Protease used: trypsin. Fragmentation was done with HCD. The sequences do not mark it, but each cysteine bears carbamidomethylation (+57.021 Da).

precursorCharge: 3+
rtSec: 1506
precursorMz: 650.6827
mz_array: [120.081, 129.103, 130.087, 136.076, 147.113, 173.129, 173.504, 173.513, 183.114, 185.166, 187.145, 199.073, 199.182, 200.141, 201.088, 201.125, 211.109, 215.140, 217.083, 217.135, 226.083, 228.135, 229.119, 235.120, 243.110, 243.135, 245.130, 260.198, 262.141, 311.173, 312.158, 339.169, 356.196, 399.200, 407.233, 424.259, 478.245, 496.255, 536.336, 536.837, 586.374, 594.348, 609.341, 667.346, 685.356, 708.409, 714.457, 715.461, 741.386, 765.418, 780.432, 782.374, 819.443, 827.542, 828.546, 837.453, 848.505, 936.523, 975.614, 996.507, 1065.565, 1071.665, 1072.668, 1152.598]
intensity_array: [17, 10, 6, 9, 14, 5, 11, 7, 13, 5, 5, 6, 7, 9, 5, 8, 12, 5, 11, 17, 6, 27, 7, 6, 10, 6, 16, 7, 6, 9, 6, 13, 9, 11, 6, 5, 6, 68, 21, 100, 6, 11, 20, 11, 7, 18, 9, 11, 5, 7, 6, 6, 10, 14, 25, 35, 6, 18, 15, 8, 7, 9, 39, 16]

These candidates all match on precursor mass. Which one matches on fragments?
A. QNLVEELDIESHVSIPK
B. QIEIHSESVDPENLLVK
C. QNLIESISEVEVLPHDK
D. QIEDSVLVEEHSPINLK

Choice C, QNLIESISEVEVLPHDK. Looking at matched b and y ions, we get 3 for A, 2 for B, 14 for C and 2 for D.

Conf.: almost certain
Matched peaks: 129.103 = y1-H2O+, 130.087 = y1-NH3+, 147.113 = y1+, 226.083 = b2-NH3+, 243.110 = b2+, 262.141 = y2+, 339.169 = b3-NH3+, 356.196 = b3+, 399.200 = y3+, 478.245 = y4-H2O+, 496.255 = y4+, 609.341 = y5+, 667.346 = b6-H2O+, 685.356 = b6+, 708.409 = y6+, 741.386 = y13++, 780.432 = b7-H2O+, 819.443 = y7-H2O+, 837.453 = y7+, 936.523 = y8+, 996.507 = b9-H2O+, 1065.565 = y9+, 1152.598 = y10+